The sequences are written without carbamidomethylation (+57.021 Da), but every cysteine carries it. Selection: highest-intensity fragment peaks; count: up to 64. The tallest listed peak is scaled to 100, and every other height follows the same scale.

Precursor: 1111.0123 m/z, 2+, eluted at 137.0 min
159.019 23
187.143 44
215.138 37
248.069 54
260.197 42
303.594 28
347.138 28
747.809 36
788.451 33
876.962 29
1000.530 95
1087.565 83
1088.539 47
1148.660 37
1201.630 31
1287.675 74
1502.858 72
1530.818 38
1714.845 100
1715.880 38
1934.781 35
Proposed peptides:
  SCVCPSGWSLSPDLLNCLR [very likely, 90%]
Elemental formula: C93H149N27O30S3; Calculated monoisotopic mass: 2220.0126 Da; Error: -1.1 ppm; Matched intensity: 46%; Backbone bonds with an ion: 7 of 18; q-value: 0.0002; Precursor neutral mass: 2220.010 Da; Cleavage: one end was not made by the enzyme
Assignments:
| m/z | ion |
|---|---|
| 1714.85 | y_15 |
| 1000.53 | y_8 |
| 1087.57 | y_9 |
| 1287.68 | y_11 |
| 248.07 | b_2 |
| 788.45 | y_6 |
| 347.14 | b_3 |

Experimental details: This sample is of Homo sapiens origin. Peptides were produced with trypsin as the protease. The data come from Orbitrap Fusion Lumos.